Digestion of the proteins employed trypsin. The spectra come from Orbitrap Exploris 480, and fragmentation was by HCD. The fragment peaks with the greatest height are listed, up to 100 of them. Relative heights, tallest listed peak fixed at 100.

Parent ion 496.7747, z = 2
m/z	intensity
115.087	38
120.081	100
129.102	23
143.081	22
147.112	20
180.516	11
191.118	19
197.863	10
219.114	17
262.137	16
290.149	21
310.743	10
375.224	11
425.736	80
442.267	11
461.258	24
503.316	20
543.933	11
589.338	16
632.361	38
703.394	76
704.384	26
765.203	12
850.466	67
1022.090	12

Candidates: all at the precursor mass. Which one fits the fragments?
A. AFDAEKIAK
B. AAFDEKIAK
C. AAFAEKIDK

Candidate C, AAFAEKIDK.

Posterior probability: 99%
Labelled peaks:
  115.087 a2
  120.081 imm(F)
  129.102 y1-H2O
  143.081 b2
  147.112 y1
  191.118 int(AF-CO)
  219.114 int(AF)
  262.137 y2
  290.149 b3
  375.224 y3
  425.736 y7^2
  442.267 int(AEKI)
  461.258 y8^2
  503.316 y4
  632.361 y5
  703.394 y6
  850.466 y7